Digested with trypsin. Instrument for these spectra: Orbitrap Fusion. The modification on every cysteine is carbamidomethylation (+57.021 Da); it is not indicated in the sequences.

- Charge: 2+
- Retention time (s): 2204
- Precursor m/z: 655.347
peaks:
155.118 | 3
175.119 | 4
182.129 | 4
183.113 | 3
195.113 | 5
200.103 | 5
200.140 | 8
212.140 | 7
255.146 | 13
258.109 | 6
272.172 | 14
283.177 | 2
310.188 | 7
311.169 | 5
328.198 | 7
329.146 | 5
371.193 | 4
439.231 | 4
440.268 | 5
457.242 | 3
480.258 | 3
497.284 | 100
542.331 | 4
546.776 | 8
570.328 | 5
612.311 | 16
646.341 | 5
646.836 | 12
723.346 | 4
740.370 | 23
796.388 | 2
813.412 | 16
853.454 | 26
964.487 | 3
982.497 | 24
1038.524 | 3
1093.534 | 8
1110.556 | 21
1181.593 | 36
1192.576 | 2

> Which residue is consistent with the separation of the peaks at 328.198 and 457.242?
The interval measures 129.044 and matches glutamate (E), residue mass 129.043.

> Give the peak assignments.
175.119 y1, 182.129 b2-H2O, 183.113 b2-NH3, 200.103 internal AQ, 200.140 b2, 255.146 y2-NH3, 258.109 internal QE, 272.172 y2, 310.188 b3-H2O, 311.169 b3-NH3, 328.198 b3, 329.146 internal AQE, 371.193 internal QEL, 439.231 b4-H2O, 457.242 b4, 480.258 y5-NH3, 497.284 y5, 542.331 a5, 546.776 y10-H2O++, 570.328 b5, 612.311 y6, 646.341 p-H2O++, 646.836 p-NH3++, 723.346 y7-NH3, 740.370 y7, 796.388 b7-NH3, 813.412 b7, 853.454 y8, 964.487 y9-H2O, 982.497 y9, 1038.524 b10, 1093.534 y10-NH3, 1110.556 y10, 1181.593 y11

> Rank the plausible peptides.
KAQELQDGPAPR, 99%

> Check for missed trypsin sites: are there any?
It contains 1, located after K1.